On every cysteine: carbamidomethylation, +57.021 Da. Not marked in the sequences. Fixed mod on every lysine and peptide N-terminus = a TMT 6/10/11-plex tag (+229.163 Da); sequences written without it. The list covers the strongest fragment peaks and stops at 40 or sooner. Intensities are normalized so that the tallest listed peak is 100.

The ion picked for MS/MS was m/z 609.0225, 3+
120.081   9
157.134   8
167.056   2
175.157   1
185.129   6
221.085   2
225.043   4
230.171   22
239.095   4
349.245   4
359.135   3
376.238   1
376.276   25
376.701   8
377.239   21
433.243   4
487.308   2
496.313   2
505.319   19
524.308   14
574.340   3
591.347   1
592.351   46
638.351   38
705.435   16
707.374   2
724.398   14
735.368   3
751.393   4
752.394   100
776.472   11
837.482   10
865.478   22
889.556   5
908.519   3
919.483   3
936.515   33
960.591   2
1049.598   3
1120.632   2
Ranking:
- FFNNLALALSEK (prob. 99%)
Theoretical neutral mass: 1824.0551 Da
Error: -5.2 ppm
Share of listed intensity explained: 92%
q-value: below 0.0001
Measured neutral mass: 1824.046 Da
Residues whose order the peaks leave open: none
Explained peaks: 120.081 F immonium, 157.134 int LA-CO, 185.129 int LA, 230.171 cleaved tag, 349.245 a1, 376.276 y1, 377.239 b1, 487.308 y2-H2O, 496.313 a2, 505.319 y2, 524.308 b2, 574.340 y3-H2O, 592.351 y3, 638.351 b3, 705.435 y4, 724.398 a4, 735.368 b4-NH3, 752.394 b4, 776.472 y5, 837.482 a5, 865.478 b5, 889.556 y6, 908.519 a6, 919.483 b6-NH3, 936.515 b6, 960.591 y7, 1049.598 b7, 1120.632 b8

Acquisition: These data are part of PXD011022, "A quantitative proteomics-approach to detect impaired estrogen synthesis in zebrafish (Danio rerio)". The analysed material came from Danio rerio. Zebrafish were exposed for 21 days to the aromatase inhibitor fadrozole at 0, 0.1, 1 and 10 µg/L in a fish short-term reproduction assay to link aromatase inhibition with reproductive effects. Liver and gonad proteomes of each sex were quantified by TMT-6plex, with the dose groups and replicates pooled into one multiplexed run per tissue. Sample details: material: testis; time: 21 days exposure. Protease used: trypsin. Note that the instrument was Q Exactive.